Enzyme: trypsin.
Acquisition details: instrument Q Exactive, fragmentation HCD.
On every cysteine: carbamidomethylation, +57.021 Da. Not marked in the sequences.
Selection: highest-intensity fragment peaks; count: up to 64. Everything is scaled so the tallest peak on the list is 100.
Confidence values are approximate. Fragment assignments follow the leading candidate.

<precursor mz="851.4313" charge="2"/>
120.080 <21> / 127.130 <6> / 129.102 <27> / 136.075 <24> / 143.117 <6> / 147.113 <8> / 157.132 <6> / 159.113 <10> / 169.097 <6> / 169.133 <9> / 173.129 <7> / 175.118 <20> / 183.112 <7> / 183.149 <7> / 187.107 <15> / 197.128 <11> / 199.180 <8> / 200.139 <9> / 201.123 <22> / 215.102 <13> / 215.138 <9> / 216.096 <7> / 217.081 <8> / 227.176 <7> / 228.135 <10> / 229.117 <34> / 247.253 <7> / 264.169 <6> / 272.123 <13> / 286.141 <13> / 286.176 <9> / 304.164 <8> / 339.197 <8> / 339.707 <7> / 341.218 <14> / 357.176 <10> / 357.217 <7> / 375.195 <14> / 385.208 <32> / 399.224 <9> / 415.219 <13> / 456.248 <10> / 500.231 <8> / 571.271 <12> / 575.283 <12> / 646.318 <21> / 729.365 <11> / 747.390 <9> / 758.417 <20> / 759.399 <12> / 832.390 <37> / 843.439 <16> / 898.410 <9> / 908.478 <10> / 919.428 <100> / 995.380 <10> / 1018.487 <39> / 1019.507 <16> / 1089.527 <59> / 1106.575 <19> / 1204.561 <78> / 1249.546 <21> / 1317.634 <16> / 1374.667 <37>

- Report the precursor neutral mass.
  Using (m/z − 1.00728) × 2, the mass is 1700.848 Da.

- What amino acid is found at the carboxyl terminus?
  R, that is, arginine.

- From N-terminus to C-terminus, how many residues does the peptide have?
  A total of 16 residues.

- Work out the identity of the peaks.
  175.118 y1 +R, 304.164 y2 +E, 375.195 y3 +A, 575.283 y5 +AE, 646.318 y6 +A, 832.390 y7 +W, 919.428 y8 +S, 1018.487 y9 +V, 1089.527 y10 +A, 1204.561 y11 +D, 1317.634 y12 +L, 1374.667 y13 +G, 229.117 b2 +ID, 385.208 b4 +VG, 201.123 a2, 159.113 int(VS-CO), 169.097 int(VS-H2O), 187.107 int(VS), 215.102 int(DV), 272.123 int(DVG), 286.141 int(GLD), 357.176 int(GLDA), 399.224 int(LDAV)

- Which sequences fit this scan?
  IDVGLDAVSWAAEAER
P(correct): 99%

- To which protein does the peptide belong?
  Imidazole glycerol phosphate synthase subunit HisF (hisF, B0MA09, Anaerostipes caccae), residues 149 to 164.

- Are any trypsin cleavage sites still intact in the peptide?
  Missed cleavages: none.

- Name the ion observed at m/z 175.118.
  What appears at m/z 175.118 is y1, namely the last residue (R), charge 1+.

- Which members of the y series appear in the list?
  y1, y2, y3, y5, y6, y7, y8, y9, y10, y11, y12 and y13.